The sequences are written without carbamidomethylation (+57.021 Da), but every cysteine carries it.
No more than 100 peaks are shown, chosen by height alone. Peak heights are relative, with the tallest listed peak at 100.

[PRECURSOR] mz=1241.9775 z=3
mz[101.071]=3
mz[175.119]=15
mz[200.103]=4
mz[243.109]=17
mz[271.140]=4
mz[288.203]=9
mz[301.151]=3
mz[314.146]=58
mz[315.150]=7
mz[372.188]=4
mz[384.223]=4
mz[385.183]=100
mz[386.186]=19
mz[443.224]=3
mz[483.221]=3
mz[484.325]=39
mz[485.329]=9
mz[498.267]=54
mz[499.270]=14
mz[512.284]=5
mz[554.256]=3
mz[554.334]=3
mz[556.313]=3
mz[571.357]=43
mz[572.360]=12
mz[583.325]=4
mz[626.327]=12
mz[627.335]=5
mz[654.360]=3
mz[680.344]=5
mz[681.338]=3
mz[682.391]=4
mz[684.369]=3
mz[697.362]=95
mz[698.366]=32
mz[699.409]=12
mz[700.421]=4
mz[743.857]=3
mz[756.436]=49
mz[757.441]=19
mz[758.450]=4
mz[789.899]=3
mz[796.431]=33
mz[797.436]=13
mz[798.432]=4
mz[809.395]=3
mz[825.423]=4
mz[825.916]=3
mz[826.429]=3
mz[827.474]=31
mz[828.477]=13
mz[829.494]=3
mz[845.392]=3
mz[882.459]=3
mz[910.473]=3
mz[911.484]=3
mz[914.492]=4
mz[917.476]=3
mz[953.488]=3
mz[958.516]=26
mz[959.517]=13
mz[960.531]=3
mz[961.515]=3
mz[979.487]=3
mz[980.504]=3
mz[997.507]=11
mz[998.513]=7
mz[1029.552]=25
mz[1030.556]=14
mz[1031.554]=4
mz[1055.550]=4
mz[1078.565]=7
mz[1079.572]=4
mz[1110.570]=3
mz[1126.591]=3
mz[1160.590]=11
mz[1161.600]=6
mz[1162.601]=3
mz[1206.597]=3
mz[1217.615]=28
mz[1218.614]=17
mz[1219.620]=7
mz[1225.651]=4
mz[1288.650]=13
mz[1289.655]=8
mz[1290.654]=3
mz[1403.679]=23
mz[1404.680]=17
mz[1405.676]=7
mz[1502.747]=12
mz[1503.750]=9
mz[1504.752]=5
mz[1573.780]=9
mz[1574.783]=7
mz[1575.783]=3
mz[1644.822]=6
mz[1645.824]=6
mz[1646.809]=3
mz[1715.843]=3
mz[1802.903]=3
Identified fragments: 175.119 -> y1 +R | 288.203 -> y2 +L | 484.325 -> y4 +PV | 571.357 -> y5 +S | 699.409 -> y6 +Q | 756.436 -> y7 +G | 827.474 -> y8 +A | 958.516 -> y9 +M | 1029.552 -> y10 +A | 1160.590 -> y11 +M | 1217.615 -> y12 +G | 1288.650 -> y13 +A | 1403.679 -> y14 +D | 1502.747 -> y15 +V | 1573.780 -> y16 +A | 1644.822 -> y17 +A | 1802.903 -> y19 +SA | 243.109 -> b2 +[+43.0058]-AQ | 314.146 -> b3 +A | 385.183 -> b4 +A | 498.267 -> b5 +L | 626.327 -> b6 +Q | 697.362 -> b7 +A | 796.431 -> b8 +V | 910.473 -> b9 +N | 997.507 -> b10 +S | 554.334 -> y5-NH3 | 682.391 -> y6-NH3 | 1078.565 -> b11-H2O | 200.103 -> int QA | 271.140 -> int QAA | 301.151 -> int VNS | 372.188 -> int AVNS | 384.223 -> int QAAL | 101.071 -> imm Q | 315.150 -> b3 isotope | 386.186 -> b4 isotope | 485.329 -> y4 isotope | 499.270 -> b5 isotope | 572.360 -> y5 isotope | 627.335 -> b6 isotope | 698.366 -> b7 isotope | 757.441 -> y7 isotope | 758.450 -> y7 2nd isotope | 797.436 -> b8 isotope | 828.477 -> y8 isotope | 911.484 -> b9 isotope | 959.517 -> y9 isotope | 998.513 -> b10 isotope | 1030.556 -> y10 isotope | 1031.554 -> y10 2nd isotope | 1079.572 -> b11-H2O isotope | 1161.600 -> y11 isotope | 1162.601 -> y11 2nd isotope | 1218.614 -> y12 isotope | 1219.620 -> y12 2nd isotope | 1289.655 -> y13 isotope | 1290.654 -> y13 2nd isotope | 1404.680 -> y14 isotope | 1405.676 -> y14 2nd isotope | 1503.750 -> y15 isotope | 1504.752 -> y15 2nd isotope | 1574.783 -> y16 isotope | 1575.783 -> y16 2nd isotope | 1645.824 -> y17 isotope
Sequence: [+43.0058]-AQAALQAVNSVQSGNLALAASAAAVDAGMAMAGQSPVLR [99%]
Modified residues: carbamylation on the N-terminus | Calculated mass: 3722.8832 Da | Error: +7.4 ppm | Matched intensity: 90% | Cleavages seen: 26 of 38 | Source protein: Polypyrimidine tract-binding protein 1 (PTBP1, P26599) | Position in protein: 147-185 | Protein's organism: Homo sapiens | Order taken from the database: A1-Q2, V11-A20, S21-A22, P36-V37

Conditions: Species: Homo sapiens. Conditions of this sample: material: cell line; strain: KURAMOCHI. The enzyme used for digestion was trypsin. MS2 fragmentation method: HCD.